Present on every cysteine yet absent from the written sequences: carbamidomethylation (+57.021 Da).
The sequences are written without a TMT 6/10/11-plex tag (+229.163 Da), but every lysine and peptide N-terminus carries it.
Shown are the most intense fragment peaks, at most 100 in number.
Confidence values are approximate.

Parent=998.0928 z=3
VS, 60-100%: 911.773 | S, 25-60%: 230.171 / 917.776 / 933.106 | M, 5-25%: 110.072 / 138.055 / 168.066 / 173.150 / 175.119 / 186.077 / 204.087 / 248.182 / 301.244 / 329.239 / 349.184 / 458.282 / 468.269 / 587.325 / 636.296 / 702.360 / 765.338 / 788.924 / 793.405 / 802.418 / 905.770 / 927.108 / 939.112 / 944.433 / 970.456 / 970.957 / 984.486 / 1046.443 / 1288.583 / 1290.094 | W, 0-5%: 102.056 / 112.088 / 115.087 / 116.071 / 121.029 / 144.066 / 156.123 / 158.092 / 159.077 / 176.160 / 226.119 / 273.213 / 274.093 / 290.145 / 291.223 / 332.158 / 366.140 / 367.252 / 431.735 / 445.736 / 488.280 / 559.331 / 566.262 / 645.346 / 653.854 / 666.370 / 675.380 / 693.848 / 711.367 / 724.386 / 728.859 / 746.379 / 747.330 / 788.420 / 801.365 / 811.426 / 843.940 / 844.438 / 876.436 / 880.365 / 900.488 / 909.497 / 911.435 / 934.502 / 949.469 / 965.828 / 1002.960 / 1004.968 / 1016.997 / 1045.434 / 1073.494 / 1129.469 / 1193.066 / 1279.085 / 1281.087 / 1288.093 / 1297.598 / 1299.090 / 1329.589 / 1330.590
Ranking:
1) VEEHS[+79.9663]PLERDSLM[+15.9949]PS[+79.9663]DEASESSR	low
2) VEEHSPLERDS[+79.9663]LM[+15.9949]PS[+79.9663]DEASESSR	very low
Protein: Voltage-dependent L-type calcium channel subunit beta-3 (Cacnb3, P54285)
Position in protein: 389-411
Species: Mus musculus
Annotation (first sequence): {"230.171": "intact tag", "793.405": "b5-H3PO4", "175.119": "y1", "765.338": "y7", "458.282": "b2", "1046.443": "y10-H3PO4", "587.325": "b3", "301.244": "a1", "110.072": "immonium H", "349.184": "y3", "329.239": "b1", "802.418": "b12-H3PO4++", "636.296": "y6", "702.360": "b10-H3PO4++", "724.386": "b4", "102.056": "immonium E", "559.331": "a3", "112.088": "immonium R-NH3", "332.158": "y3-NH3", "747.330": "y7-H2O", "880.365": "y8", "445.736": "b6-H3PO4++", "158.092": "y1-NH3"}

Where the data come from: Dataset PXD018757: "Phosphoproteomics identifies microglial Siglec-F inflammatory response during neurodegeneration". The sample analysed here came from Mus musculus. Conditions of this sample: method: TMT labelled, phosphopeptide enrichment, LC-MS/MS. For digestion, trypsin was used. Peptide fragmentation: HCD.